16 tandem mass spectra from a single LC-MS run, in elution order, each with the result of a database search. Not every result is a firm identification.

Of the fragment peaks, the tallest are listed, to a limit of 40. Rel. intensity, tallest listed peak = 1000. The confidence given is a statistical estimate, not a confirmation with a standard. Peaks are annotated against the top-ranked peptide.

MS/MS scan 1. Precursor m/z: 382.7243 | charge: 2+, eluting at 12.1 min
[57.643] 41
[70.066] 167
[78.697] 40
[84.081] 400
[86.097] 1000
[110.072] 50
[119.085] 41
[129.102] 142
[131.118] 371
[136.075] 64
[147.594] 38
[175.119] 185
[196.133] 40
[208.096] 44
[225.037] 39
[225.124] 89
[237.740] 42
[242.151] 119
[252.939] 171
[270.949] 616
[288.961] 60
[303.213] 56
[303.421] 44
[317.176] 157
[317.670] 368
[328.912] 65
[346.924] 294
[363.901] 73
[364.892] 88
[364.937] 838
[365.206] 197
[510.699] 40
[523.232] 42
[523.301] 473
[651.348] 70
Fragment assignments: -
Rank 1: unknown
Precursor neutral mass: 763.434 Da

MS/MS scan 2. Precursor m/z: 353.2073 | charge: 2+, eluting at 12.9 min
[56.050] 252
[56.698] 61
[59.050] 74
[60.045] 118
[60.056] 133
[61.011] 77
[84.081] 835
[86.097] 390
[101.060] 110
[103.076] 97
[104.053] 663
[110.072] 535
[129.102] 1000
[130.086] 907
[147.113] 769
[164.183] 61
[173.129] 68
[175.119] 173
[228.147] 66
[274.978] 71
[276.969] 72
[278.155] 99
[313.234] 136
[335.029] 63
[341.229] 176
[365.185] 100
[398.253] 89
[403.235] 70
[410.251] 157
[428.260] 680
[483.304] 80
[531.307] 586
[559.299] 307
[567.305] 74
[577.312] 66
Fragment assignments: -
Rank 1: none found
Precursor neutral mass: 704.400 Da

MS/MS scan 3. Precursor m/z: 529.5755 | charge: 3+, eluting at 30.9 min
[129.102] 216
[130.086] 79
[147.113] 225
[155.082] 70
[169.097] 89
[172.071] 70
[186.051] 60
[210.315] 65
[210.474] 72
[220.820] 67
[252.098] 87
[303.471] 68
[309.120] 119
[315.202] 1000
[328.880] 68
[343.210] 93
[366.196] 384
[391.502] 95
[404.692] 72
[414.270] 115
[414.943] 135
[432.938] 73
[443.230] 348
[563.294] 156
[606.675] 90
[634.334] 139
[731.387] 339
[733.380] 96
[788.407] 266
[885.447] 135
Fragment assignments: -
Rank 1: none found
Precursor neutral mass: 1585.705 Da
Some peaks fit a peptide that may have been co-isolated: GNPGPAGYPAR, 2+, precursor 528.77. Ions: b2 172.071, y3 343.210, y5 563.294, y6 634.334, y7 731.387, y8 788.407

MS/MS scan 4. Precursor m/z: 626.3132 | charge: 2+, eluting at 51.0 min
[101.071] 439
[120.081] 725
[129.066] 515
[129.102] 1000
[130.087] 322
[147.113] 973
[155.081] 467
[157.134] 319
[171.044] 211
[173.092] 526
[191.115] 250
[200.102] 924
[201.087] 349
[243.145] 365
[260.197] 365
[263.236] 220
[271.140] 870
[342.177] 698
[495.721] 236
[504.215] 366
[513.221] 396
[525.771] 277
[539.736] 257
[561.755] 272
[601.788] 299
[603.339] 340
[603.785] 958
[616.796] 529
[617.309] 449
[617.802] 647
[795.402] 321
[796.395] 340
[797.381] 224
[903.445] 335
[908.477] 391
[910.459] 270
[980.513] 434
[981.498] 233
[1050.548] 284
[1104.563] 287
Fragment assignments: -
Rank 1: none found
Precursor neutral mass: 1250.612 Da

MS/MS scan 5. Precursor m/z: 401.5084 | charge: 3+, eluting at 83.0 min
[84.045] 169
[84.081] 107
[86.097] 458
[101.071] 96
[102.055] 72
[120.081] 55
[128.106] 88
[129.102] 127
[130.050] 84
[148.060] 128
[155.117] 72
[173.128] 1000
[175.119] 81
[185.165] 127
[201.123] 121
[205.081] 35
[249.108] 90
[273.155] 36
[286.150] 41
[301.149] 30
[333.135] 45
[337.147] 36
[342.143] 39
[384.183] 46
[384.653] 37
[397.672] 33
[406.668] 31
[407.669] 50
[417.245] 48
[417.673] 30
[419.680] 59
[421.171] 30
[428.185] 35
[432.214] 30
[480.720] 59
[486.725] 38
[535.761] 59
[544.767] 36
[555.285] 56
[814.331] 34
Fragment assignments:
- 175.119: y1 +R
- 421.171: b4
- 101.071: a2
- 84.045: imm E-18
- 102.055: imm E
- 120.081: imm F
Rank 1: AGYEDFDVMR
Reliability: 0.30
Precursor neutral mass: 1201.503 Da

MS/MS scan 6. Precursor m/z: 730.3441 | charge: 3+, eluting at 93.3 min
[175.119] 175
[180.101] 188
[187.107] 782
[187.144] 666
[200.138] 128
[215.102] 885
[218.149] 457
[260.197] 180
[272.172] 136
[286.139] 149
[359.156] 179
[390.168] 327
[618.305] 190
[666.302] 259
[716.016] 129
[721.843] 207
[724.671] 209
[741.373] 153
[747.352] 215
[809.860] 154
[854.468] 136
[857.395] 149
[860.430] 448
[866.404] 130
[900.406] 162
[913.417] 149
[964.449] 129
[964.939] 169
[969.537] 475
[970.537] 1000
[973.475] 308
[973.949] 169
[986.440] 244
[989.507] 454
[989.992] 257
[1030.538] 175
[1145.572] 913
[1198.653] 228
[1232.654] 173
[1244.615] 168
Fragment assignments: -
Rank 1: unassigned
Precursor neutral mass: 2188.010 Da

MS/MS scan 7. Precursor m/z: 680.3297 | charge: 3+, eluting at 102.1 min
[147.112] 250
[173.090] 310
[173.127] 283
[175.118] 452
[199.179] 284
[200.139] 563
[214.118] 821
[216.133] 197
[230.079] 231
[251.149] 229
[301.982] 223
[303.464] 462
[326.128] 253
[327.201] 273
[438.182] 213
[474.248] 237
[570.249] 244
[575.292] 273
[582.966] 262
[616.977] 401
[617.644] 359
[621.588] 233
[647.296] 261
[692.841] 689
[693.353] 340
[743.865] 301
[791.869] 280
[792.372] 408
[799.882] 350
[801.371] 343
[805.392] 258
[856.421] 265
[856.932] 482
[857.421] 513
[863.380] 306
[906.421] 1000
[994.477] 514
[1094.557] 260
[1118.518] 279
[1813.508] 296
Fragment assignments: -
Rank 1: unidentified
Precursor neutral mass: 2037.967 Da

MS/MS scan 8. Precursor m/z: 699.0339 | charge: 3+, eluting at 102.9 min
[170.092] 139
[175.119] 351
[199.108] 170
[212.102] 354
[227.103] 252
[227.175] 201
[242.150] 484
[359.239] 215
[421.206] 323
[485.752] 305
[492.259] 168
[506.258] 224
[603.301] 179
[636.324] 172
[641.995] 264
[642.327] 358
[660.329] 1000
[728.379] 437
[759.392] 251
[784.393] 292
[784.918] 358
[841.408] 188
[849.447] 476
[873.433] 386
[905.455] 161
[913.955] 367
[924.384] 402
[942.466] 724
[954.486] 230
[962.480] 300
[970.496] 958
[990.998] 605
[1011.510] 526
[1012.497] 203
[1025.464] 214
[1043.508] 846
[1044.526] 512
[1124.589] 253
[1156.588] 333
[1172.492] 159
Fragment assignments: -
Rank 1: none found
Precursor neutral mass: 2094.080 Da

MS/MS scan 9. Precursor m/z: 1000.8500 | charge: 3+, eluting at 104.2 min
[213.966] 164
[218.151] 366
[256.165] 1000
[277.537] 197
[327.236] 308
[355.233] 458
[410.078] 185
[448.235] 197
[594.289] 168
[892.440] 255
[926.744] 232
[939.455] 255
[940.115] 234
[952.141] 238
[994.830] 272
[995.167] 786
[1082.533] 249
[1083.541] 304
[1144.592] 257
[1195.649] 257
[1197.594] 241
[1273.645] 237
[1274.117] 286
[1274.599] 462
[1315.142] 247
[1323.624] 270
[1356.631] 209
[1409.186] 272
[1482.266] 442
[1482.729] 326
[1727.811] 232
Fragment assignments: -
Rank 1: none found
Precursor neutral mass: 2999.528 Da

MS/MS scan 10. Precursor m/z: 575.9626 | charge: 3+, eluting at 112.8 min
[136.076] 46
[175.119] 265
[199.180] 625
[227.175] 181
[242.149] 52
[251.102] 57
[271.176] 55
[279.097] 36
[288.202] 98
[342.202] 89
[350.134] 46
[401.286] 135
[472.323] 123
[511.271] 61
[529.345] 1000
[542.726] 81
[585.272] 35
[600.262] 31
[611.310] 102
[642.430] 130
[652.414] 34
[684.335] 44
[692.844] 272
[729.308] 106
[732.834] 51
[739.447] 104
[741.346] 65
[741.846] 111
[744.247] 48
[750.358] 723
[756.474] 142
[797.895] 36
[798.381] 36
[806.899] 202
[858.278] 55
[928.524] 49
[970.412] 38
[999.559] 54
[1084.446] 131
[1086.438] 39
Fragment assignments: -
Rank 1: unknown
Precursor neutral mass: 1724.866 Da

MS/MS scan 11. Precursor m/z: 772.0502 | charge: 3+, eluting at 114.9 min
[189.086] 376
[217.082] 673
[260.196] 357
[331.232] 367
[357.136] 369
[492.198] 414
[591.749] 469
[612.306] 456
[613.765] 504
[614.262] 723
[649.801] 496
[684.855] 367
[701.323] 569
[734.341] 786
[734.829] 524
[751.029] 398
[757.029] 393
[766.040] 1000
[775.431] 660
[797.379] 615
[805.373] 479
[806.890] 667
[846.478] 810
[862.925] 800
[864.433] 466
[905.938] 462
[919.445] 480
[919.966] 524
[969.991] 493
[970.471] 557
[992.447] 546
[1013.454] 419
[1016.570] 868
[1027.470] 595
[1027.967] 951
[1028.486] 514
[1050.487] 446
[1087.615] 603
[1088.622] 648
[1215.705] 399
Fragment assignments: -
Rank 1: not identified
Precursor neutral mass: 2313.129 Da

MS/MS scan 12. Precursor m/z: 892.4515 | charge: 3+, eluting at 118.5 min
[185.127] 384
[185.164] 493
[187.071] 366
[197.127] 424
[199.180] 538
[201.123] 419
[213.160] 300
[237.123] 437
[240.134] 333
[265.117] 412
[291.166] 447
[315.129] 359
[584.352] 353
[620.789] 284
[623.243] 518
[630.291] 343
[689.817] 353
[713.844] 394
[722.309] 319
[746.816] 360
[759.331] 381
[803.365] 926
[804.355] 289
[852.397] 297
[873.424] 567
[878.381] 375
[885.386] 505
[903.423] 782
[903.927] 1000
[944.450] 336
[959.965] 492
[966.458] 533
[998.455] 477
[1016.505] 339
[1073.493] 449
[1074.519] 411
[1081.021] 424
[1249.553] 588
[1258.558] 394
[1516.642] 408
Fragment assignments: -
Rank 1: no reliable match
Precursor neutral mass: 2674.333 Da

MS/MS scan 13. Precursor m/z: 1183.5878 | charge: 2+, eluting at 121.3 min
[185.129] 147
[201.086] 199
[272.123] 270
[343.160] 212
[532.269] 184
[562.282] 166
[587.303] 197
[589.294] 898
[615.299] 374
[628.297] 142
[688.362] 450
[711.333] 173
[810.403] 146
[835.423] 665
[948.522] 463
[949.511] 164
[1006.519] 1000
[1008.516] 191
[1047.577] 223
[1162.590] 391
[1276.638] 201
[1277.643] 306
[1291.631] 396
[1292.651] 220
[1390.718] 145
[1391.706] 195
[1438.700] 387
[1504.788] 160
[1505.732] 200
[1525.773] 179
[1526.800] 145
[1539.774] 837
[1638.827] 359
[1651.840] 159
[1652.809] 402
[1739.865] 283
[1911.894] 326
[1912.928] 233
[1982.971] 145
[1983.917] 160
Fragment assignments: -
Rank 1: unassigned
Precursor neutral mass: 2365.161 Da
Some peaks fit a peptide that may have been co-isolated: LAAEAGDTVTFEDVLFVGGDNVK, 2+, precursor 1184.09. Ions: b2 185.129, y5 532.269, y6 589.294, b7 628.297, y7 688.362, y10 1047.577, y14 1539.774, y15 1638.827, y19 1982.971

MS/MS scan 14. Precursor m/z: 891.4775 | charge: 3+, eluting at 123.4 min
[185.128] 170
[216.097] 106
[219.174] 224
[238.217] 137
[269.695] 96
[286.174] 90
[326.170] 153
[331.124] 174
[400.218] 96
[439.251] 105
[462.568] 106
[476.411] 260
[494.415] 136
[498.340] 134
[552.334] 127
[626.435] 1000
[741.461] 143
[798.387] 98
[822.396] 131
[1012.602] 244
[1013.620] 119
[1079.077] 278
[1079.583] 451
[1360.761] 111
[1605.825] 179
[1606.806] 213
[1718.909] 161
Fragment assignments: -
Rank 1: unassigned
Precursor neutral mass: 2671.411 Da
Some peaks fit a peptide that may have been co-isolated: ALTNDPDILLMDEAFSALDPLIRK, 3+, precursor 891.14. Ions: b2 185.128, b3 286.174, b4 400.218, y5 626.435, y6 741.461, y14 1605.825, y15 1718.909

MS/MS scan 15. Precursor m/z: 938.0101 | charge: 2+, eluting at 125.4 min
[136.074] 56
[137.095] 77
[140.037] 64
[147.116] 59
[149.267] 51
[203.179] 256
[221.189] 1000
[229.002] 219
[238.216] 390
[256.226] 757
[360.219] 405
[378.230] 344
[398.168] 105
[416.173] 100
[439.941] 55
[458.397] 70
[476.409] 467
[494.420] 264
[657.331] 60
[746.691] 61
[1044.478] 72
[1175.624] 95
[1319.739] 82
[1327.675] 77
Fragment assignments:
- 1319.739: y11
Rank 1: NPEKSLAKAIDTVFWR
Reliability: 0.60
Precursor neutral mass: 1874.006 Da

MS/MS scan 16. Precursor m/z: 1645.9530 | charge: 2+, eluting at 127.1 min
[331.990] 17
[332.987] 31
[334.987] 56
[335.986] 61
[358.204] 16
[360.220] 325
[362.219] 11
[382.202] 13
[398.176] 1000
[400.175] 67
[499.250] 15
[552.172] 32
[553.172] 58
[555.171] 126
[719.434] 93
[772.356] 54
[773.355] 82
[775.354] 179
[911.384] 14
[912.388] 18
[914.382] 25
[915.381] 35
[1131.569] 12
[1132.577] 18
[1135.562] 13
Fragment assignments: -
Rank 1: no confident match
Precursor neutral mass: 3289.891 Da

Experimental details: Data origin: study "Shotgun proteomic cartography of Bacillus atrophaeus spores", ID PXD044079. Sample organism: Bacillus atrophaeus ATCC 9372. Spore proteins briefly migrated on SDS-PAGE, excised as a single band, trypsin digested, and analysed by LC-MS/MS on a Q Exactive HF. Sample details: strain: ATCC 9372; material: spores; extract: SDS-PAGE single band, trypsin digest. Proteolytic enzyme: trypsin. Mass spectrometer used: Q Exactive HF.